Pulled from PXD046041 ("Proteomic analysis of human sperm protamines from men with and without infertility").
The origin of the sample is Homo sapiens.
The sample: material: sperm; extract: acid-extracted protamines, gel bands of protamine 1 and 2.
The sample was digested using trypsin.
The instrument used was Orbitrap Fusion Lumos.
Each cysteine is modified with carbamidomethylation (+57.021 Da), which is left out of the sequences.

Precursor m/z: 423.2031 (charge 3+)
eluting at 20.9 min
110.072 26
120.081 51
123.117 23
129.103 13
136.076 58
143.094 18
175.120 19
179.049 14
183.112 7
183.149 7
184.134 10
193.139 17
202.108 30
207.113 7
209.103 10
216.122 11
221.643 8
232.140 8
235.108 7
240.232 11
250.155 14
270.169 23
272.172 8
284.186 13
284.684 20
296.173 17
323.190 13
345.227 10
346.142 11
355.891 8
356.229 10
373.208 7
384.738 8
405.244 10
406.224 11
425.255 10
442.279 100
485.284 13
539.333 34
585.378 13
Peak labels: 442.279 y4 | 136.076 immonium Y | 120.081 immonium F | 539.333 y5 | 270.169 y5++ | 175.120 y1 | 346.142 b3-H2O | 345.227 y3 | 425.255 y4-NH3 | 221.643 y4++ | 232.140 y2 | 207.113 int(SF-CO) | 235.108 int(SF)
Best hit: ESFSDYPPLGR [99%]
PTMs: none; Formula: C57H82N14O19; Theoretical neutral mass: 1266.5881 Da; Mass error: -0.5 ppm; Explained intensity: 49%; Backbone bonds with an ion: 5 of 10; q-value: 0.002; Precursor neutral mass: 1266.587 Da; Specificity: one end was not made by the enzyme